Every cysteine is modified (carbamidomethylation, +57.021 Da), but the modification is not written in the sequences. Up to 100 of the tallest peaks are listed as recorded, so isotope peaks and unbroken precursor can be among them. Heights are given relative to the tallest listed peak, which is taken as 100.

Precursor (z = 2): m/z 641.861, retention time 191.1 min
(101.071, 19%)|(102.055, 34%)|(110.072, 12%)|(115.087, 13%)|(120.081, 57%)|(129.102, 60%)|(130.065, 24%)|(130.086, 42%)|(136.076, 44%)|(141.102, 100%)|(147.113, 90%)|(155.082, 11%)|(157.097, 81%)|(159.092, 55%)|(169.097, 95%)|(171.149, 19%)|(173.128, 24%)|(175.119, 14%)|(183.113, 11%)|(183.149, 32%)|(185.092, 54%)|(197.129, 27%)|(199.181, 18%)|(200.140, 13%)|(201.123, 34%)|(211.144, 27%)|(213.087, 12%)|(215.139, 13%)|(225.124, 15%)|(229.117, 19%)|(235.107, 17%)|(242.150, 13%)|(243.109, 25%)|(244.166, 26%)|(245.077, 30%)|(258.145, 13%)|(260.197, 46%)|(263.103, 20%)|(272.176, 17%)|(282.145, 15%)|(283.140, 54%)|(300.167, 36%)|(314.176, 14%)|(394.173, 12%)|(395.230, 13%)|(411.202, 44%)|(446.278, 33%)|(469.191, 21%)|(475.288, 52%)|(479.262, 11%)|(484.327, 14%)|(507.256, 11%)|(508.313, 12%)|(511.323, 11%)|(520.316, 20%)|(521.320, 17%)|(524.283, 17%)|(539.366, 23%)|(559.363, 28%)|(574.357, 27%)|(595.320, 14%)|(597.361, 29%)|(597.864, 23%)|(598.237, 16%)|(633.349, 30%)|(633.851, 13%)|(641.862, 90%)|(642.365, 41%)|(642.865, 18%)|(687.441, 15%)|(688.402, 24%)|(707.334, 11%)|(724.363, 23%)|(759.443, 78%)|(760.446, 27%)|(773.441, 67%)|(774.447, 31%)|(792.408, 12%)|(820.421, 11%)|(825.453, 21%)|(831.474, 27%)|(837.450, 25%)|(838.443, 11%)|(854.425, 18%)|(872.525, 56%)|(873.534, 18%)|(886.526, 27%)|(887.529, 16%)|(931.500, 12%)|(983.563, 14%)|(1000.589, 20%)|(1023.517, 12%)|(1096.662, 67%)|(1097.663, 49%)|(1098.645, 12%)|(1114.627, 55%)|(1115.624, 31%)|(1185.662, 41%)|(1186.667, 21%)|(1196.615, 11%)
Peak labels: 147.113: y1, 260.197: y2, 446.278: y3, 559.363: y4, 688.402: y5, 759.443: y6, 872.525: y7, 1000.589: y8, 1114.627: y9, 1185.662: y10, 169.097: b2, 283.140: b3, 411.202: b4, 524.283: b5, 595.320: b6, 724.363: b7, 837.450: b8, 129.102: y1-H2O, 130.086: y1-NH3, 983.563: y8-NH3, 394.173: b4-NH3, 507.256: b5-NH3, 707.334: b7-NH3, 820.421: b8-NH3, 141.102: a2, 633.349: parent-NH3²⁺, 641.862: parent²⁺, 101.071: imm Q, 102.055: imm E, 159.092: imm W, 633.851: parent-NH3²⁺ isotope, 642.365: parent²⁺ isotope, 642.865: parent²⁺ 2nd isotope, 760.446: y6 isotope, 873.534: y7 isotope, 1115.624: y9 isotope, 1186.667: y10 isotope
Peptide matches:
  PANQLAELWLK (confidence 0.99)
Modified residues: none | Formula: C60H95N15O16 | Bonds covered: 10 of 10 | Observed mass: 1281.707 Da | Order not shown by the fragments: none

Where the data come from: The sample is from Homo sapiens. Experimental condition: material: cell line; strain: OVISE. The method of fragmentation was HCD.